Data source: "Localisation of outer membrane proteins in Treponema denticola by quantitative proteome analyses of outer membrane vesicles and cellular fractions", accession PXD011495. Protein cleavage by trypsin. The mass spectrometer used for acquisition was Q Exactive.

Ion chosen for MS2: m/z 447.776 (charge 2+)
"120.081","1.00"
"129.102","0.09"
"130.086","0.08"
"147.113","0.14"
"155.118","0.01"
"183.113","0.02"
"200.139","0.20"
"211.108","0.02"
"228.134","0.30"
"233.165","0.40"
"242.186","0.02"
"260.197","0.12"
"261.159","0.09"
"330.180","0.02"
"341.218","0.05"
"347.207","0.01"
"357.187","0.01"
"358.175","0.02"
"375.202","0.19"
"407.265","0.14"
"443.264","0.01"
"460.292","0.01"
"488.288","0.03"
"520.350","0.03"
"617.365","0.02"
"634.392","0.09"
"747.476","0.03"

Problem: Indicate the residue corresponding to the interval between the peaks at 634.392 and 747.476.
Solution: Observed difference: 113.084. Matching residue: leucine or isoleucine (L/I). Residue mass: 113.084.

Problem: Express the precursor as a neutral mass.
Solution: 893.537 Da, i.e. (m/z − 1.00728) × 2.

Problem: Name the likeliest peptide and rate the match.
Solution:
- FINIFLK (very high)

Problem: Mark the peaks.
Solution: 120.081 immonium F, 129.102 y1-H2O, 130.086 y1-NH3, 147.113 y1, 200.139 int IN-CO, 228.134 int IN, 233.165 a2, 242.186 y2-H2O, 260.197 y2, 261.159 b2, 341.218 int INI, 347.207 a3, 358.175 b3-NH3, 375.202 b3, 407.265 y3, 460.292 a4, 488.288 b4, 520.350 y4, 617.365 y5-NH3, 634.392 y5, 747.476 y6

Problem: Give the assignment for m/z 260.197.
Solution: At m/z 260.197: y2, corresponding to the last 2 residues (LK), charge 1+.

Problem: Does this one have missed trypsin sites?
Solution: No, none.

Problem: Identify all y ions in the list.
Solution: y1, y2, y3, y4, y5 and y6.